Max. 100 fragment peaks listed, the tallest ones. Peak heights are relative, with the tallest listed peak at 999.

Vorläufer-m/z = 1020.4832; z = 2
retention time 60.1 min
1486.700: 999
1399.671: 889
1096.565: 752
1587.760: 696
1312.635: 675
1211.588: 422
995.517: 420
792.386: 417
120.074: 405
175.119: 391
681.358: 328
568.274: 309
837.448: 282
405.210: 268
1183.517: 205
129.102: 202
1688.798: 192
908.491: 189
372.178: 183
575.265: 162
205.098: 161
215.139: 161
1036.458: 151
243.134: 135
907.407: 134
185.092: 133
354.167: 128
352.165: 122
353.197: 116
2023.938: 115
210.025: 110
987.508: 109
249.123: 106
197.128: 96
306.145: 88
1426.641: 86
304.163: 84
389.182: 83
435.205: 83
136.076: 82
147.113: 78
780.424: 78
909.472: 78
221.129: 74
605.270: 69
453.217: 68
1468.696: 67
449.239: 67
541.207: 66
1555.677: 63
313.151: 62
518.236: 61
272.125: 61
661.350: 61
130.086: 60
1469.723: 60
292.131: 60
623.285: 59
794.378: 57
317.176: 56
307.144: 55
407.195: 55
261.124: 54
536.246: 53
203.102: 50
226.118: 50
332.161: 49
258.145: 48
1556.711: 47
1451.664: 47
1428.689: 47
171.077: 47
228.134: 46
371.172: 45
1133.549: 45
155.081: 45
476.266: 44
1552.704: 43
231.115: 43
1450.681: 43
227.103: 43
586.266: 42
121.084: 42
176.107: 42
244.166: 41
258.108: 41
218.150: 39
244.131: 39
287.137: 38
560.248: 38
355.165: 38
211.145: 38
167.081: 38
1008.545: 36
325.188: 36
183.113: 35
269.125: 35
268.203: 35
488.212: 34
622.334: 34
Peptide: EIELEDKFEN(deam)MGAQMVR
Estimated confidence: 0.98
Other contenders: -
Modifications: deamidation on N10
Molecular formula: C86H138N22O31S2
Mass error: +8.8 ppm
Matched intensity: 16%
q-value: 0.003
Neutral mass: 2038.952 Da
Order not shown by the fragments: E1-I2, D6-K7, G12-V16
Fragment ions:
mz,ion
792.386,y7
175.119,y1
1183.517,y10
372.178,b3
215.139,a2
1036.458,y9
243.134,b2
907.407,y8
354.167,b3-H2O
1426.641,y12
1555.677,y13
661.350,y6
1133.549,b9

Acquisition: Proteolytic enzyme: trypsin. The instrument was Q Exactive.